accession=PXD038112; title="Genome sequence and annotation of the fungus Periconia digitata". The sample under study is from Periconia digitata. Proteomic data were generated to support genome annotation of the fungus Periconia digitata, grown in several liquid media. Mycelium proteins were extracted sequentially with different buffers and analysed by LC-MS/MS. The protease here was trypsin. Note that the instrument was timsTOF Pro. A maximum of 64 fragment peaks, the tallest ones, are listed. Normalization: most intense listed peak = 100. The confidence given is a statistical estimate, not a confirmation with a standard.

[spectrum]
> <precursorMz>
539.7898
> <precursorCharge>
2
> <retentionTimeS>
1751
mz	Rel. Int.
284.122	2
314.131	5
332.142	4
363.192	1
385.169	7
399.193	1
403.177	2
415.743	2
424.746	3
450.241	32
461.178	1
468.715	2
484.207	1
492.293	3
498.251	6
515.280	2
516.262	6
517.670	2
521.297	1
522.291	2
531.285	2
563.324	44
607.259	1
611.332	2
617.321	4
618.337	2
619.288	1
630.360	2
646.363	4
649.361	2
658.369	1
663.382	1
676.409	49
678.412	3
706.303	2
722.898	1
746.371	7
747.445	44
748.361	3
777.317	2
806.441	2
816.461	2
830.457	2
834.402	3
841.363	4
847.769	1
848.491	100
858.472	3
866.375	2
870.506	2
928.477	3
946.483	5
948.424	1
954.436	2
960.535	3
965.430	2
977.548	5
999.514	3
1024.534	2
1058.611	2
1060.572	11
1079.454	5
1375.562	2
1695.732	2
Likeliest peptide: TETALLGFAR
ID confidence: 99%
PTMs: none | Elemental formula: C48H79N13O15 | Calculated mass: 1077.5819 Da | Bond coverage: 5 of 9 | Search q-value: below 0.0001 | Order taken from the database: T1-E2, G7-R10
Fragment matches: 848.49: y8, 676.41: y6, 747.45: y7, 563.32: y5, 450.24: y4, 385.17: b4-H2O, 498.25: b5-H2O, 516.26: b5, 314.13: b3-H2O, 332.14: b3, 424.75: y8^2, 611.33: b6-H2O, 415.74: y8-H2O^2, 403.18: b4, 531.29: parent-NH3^2